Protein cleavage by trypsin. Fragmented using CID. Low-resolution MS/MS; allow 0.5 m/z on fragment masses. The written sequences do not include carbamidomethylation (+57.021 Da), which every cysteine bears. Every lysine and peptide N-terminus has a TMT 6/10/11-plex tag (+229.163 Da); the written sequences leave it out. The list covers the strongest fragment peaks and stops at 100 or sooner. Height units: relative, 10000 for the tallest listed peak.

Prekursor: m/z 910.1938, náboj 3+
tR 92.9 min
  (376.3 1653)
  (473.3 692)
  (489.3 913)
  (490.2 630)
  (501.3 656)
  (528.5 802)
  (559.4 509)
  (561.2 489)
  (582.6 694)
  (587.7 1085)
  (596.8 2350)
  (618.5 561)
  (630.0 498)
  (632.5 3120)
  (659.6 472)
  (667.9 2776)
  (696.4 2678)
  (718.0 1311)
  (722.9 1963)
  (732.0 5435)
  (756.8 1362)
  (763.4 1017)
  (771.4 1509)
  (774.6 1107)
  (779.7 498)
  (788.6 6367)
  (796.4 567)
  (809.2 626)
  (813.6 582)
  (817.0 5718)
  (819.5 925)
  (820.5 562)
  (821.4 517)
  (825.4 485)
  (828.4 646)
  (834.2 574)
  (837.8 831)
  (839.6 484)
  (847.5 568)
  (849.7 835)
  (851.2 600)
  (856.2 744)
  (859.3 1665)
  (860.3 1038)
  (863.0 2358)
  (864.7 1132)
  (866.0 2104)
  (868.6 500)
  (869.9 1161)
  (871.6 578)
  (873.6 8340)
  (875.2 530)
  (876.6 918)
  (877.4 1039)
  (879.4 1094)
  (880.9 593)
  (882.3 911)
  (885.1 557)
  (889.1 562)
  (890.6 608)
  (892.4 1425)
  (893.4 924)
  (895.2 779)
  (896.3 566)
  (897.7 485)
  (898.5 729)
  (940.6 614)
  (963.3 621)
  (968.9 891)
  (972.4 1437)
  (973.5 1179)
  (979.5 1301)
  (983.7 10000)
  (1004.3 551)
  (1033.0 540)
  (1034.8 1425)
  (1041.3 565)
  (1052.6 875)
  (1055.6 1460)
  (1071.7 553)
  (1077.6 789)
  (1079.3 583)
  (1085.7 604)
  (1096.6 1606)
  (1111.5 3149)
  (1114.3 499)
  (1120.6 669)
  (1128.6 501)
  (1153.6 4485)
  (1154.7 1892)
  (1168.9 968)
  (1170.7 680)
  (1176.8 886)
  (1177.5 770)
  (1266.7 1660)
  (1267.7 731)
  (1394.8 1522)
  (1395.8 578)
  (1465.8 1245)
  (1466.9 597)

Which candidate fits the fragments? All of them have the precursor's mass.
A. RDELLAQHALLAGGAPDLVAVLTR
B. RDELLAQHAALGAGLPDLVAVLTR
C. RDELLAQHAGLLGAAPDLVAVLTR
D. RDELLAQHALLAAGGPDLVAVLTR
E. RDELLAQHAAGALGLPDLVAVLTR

It is E, RDELLAQHAAGALGLPDLVAVLTR. The b and y ion matches total 20 for A, 23 for B, 17 for C, 18 for D and 26 for E.

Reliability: 99%
Fragment matches: 473.3: a2 | 501.3: b2 | 528.5: b7(2+) | 559.4: y5 | 596.8: b8(2+) | 632.5: b9(2+) | 667.9: b10(2+) | 696.4: b11(2+) | 722.9: b12-H2O(2+) | 732.0: b12(2+) | 771.4: y7 | 788.6: b13(2+) | 817.0: b14(2+) | 837.8: y17(2+) | 864.7: b15-H2O(2+) | 873.6: b15(2+) | 979.5: b17(2+) | 983.7: y9 | 1055.6: b7 | 1085.7: b19(2+) | 1096.6: y10 | 1153.6: y11 | 1154.7: y11 13C | 1170.7: b21(2+) | 1266.7: y12 | 1267.7: y12 13C | 1394.8: y14 | 1395.8: y14 13C | 1465.8: y15 | 1466.9: y15 13C